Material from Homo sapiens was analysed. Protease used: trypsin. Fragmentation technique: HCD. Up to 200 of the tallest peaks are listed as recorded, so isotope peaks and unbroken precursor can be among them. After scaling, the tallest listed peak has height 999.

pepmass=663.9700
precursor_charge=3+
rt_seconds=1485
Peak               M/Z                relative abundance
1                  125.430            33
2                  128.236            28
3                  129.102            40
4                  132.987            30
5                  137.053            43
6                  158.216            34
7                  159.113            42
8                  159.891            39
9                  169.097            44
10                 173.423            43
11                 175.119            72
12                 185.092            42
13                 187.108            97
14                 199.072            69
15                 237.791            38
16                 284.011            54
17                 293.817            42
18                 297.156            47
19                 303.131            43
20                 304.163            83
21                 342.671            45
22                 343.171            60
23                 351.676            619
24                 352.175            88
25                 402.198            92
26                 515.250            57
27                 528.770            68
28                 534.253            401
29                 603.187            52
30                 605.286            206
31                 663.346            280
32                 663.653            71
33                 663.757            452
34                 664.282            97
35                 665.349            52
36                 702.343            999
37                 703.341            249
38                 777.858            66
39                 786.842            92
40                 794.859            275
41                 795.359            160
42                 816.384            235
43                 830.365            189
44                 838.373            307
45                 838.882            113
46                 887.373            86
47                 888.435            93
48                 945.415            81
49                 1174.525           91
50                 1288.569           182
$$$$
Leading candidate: VSQSPSKDSEENPATEER 99%
PTMs: none; Monoisotopic mass: 1988.8923 Da; Bonds covered: 9 of 17; Source protein: Syntaxin-18 (STX18, Q9P2W9); Species: Homo sapiens; Order taken from the database: V1-S2, P5-E11, T15-E16
Fragment ions:
159.113: a2
169.097: b2-H2O
175.119: y1
185.092: SP internal
187.108: b2
297.156: b3-H2O
303.131: SQS internal
304.163: y2
342.671: y6-H2O(2+)
351.676: y6(2+)
352.175: y6(2+)+i
402.198: b4
515.250: PSKDS internal
534.253: y4
605.286: y5
702.343: y6
703.341: y6+i
794.859: y14(2+)
795.359: y14(2+)+i
816.384: y7
838.373: y15(2+)
838.882: y15(2+)+i
1174.525: b11
1288.569: b12